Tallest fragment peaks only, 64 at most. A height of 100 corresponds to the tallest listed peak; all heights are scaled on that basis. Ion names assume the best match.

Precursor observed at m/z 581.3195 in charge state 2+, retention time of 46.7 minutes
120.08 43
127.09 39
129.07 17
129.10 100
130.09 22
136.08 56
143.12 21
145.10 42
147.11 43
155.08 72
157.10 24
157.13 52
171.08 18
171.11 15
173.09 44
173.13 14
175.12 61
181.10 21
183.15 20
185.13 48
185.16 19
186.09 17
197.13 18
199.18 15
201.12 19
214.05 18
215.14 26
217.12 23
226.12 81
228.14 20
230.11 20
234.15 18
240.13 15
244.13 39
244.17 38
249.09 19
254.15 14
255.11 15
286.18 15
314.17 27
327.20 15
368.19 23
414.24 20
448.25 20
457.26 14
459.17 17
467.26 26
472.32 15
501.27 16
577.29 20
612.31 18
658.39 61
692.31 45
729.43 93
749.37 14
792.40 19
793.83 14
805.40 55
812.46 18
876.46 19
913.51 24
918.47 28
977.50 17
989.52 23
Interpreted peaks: 157.13 is a2; 175.12 is y1; 185.13 is b2; 286.18 is b3; 314.17 is internal EIA; 472.32 is y4; 658.39 is y6; 729.43 is y7; 812.46 is y8-CH4SO; 876.46 is y8; 913.51 is y9-CH4SO; 977.50 is y9
Best match: IATM[Oxidation]AGEIALR (prob. 99%)
Error: +1.8 ppm; Matched intensity: 24%; Bond coverage: 6 of 10; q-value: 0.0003; Observed mass: 1160.624 Da; Stretches of unproven order: I1-A2, G6-E7, I8-L10

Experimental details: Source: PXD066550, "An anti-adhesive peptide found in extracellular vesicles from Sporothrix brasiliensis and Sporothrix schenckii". Sampled organism(s): Sporothrix sp. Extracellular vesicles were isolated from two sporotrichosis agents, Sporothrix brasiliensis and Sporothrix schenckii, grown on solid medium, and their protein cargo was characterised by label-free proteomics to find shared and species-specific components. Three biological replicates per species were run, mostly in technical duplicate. Proteins were digested with trypsin. Mass spectrometer Orbitrap Exploris 480, fragmentation HCD.